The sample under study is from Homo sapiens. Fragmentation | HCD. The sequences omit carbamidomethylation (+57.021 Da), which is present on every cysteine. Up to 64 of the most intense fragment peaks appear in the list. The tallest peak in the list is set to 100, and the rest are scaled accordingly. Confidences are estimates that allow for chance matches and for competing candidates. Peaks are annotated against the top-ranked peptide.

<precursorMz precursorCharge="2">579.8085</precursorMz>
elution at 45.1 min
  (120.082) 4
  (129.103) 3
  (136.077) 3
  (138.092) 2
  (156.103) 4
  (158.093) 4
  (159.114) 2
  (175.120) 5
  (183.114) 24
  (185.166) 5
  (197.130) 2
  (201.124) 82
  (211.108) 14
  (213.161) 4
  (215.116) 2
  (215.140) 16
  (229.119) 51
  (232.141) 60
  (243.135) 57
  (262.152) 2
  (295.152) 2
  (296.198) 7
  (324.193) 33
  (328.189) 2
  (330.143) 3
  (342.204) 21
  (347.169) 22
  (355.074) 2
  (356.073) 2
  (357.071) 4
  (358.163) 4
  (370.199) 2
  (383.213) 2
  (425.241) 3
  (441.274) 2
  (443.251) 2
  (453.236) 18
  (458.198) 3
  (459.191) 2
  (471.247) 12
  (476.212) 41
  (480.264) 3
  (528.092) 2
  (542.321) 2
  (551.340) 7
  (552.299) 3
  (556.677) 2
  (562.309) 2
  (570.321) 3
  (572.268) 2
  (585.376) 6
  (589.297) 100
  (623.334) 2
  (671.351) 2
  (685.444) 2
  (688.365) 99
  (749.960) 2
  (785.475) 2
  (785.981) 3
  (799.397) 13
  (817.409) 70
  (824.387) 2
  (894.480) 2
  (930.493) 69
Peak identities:
589.30 → y5
688.37 → y6
201.12 → a2
817.41 → y7
930.49 → y8
232.14 → y2
243.14 → int(LE)
229.12 → b2
476.21 → y4
324.19 → b3-H2O
347.17 → y3
342.20 → b3
453.24 → b4-H2O
215.14 → int(LE-CO)
211.11 → b2-H2O
799.40 → y7-H2O
471.25 → b4
175.12 → y1
185.17 → int(VL-CO)
213.16 → int(VL)
358.16 → int(LED)
158.09 → y1-NH3
458.20 → y4-H2O
330.14 → y3-NH3
570.32 → b5
215.12 → y2-NH3
572.27 → y5-NH3
443.25 → a4
295.15 → y5++
441.27 → int(VLEV)
542.32 → a5
Matches:
* EVLEVLEDGR, probability 99%
PTMs: none
Molecular formula: C49H83N13O19
Explained intensity: 88%
Bonds covered: 8 of 9
Protein: Epidermal growth factor receptor kinase substrate 8-like protein 2 (EPS8L2, Q9H6S3)
Position in protein: 517-526
Taxon: Homo sapiens
Order taken from the database: E1-V2